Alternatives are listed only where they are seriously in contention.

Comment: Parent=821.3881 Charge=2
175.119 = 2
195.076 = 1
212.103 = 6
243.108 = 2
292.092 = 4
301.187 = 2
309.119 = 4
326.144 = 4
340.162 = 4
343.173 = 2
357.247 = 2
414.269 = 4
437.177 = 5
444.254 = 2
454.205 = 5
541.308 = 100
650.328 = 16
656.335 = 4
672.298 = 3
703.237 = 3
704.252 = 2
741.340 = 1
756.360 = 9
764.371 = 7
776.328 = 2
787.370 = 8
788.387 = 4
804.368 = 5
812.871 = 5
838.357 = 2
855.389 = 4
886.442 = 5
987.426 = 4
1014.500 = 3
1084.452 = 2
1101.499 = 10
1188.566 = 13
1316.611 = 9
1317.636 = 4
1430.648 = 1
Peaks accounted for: 175.119 = y1; 444.254 = y4; 541.308 = y5; 656.335 = y6; 787.370 = y7; 886.442 = y8; 1014.500 = y9; 1188.566 = y11; 1316.611 = y12; 1430.648 = y13; 764.371 = y14^2+; 212.103 = b2; 326.144 = b3; 454.205 = b4; 855.389 = b8; 195.076 = b2-17; 309.119 = b3-17; 437.177 = b4-17; 838.357 = b8-17; 1084.452 = b10-17; 812.871 = precursor-17^2+; 243.108 = int NQ; 340.162 = int PNQ
Leading candidate: NPNQSSQVMDPPTAR
Confidence: secure, 99%
Error: +2.4 ppm
Bond coverage: 11 of 14
Protein's organism: Homo sapiens
Precursor neutral mass: 1640.762 Da

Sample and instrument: The sample was taken from Homo sapiens. Recorded for this sample: strain: HEK293T; material: virus-like particles; genotype: GAG-TANK bait. The enzyme used for digestion was trypsin. Ion dissociation was performed by HCD.